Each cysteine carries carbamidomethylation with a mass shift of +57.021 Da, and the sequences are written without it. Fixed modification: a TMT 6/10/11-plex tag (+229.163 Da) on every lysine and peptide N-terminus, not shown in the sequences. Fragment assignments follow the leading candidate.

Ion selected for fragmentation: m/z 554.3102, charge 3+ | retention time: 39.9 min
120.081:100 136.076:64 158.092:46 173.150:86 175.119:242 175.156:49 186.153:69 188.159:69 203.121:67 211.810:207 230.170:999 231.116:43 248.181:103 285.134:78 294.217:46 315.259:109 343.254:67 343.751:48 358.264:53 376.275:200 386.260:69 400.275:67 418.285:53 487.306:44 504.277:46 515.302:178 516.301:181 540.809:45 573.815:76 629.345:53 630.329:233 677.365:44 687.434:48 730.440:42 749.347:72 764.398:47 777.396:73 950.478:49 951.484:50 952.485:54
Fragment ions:
- imm F, 120.081
- y1-NH3+, 158.092
- y1+, 175.119
- intact tag, 230.170
- a1+, 315.259
- b1+, 343.254
- b2+, 400.275
- a3+, 487.306
- b3+, 515.302
- y6++, 516.301
- y7++, 573.815
- b4+, 630.329
- y4-NH3+, 730.440
- b5+, 777.396
What it could be:
1. LGN[Deamidated]DFHTNKR (prob. 0.99)
Formula: C67[13C]8H119N19[15N]2O21
Calculated monoisotopic mass: 1659.9098 Da
Precursor mass error: -0.6 ppm
Matched intensity: 58%
From protein: Small ribosomal subunit protein eS17 (Rps17, P63276)
Location: 24-33
Organism: Mus musculus

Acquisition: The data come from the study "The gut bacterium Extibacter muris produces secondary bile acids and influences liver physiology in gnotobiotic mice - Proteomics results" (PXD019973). The sample was prepared from Mus musculus. The sample: material: liver. The protease here was trypsin. Recorded on Q Exactive HF.